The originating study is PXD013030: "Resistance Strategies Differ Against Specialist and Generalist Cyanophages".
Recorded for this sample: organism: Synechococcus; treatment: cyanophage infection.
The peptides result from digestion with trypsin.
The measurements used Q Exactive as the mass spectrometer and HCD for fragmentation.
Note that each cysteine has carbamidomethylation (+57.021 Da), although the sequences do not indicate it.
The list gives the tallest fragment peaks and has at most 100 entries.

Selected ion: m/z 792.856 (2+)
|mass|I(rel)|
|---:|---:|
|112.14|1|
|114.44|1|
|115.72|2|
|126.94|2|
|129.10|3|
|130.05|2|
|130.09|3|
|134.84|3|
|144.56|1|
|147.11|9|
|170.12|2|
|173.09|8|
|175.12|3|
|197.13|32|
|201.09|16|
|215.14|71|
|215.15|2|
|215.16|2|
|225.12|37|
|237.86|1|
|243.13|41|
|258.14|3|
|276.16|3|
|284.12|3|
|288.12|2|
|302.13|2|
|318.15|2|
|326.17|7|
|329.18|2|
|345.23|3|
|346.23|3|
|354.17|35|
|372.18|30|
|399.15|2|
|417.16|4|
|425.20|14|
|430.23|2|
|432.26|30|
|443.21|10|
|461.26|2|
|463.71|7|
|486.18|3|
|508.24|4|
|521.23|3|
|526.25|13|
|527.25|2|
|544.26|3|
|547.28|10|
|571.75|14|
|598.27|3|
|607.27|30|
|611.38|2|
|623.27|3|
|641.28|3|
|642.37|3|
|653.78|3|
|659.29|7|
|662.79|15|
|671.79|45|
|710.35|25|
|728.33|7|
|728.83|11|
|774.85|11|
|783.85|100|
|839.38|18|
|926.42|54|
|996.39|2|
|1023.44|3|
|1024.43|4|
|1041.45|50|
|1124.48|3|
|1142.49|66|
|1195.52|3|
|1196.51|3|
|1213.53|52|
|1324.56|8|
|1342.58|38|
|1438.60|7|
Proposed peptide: ELEATDSEYDREK [secure]
Modified residues: none | Elemental formula: C65H101N17O29 | Explained intensity: 90% | Bond coverage: 12 of 12 | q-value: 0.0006 | Residues whose order the peaks leave open: none
Peak annotations: 129.10 -> y1-H2O; 130.09 -> y1-NH3; 147.11 -> y1; 173.09 -> internal AT; 201.09 -> internal EA; 215.14 -> a2; 225.12 -> b2-H2O; 243.13 -> b2; 258.14 -> y2-H2O; 276.16 -> y2; 284.12 -> internal EAT-H2O; 288.12 -> internal ATD; 302.13 -> internal EAT; 354.17 -> b3-H2O; 372.18 -> b3; 417.16 -> internal EATD; 425.20 -> b4-H2O; 432.26 -> y3; 443.21 -> b4; 463.71 -> y7^2+; 521.23 -> y8^2+; 526.25 -> b5-H2O; 544.26 -> b5; 547.28 -> y4; 571.75 -> y9^2+; 598.27 -> y10-H2O^2+; 607.27 -> y10^2+; 641.28 -> b6-H2O; 659.29 -> b6; 662.79 -> y11-H2O^2+; 671.79 -> y11^2+; 710.35 -> y5; 728.33 -> y12^2+; 728.83 -> y12^2+ isotope; 783.85 -> precursor-H2O^2+; 839.38 -> y6; 926.42 -> y7; 1023.44 -> y8-H2O; 1024.43 -> y8-NH3; 1041.45 -> y8; 1124.48 -> y9-H2O; 1142.49 -> y9; 1195.52 -> y10-H2O; 1196.51 -> y10-NH3; 1213.53 -> y10; 1324.56 -> y11-H2O; 1342.58 -> y11; 1438.60 -> b12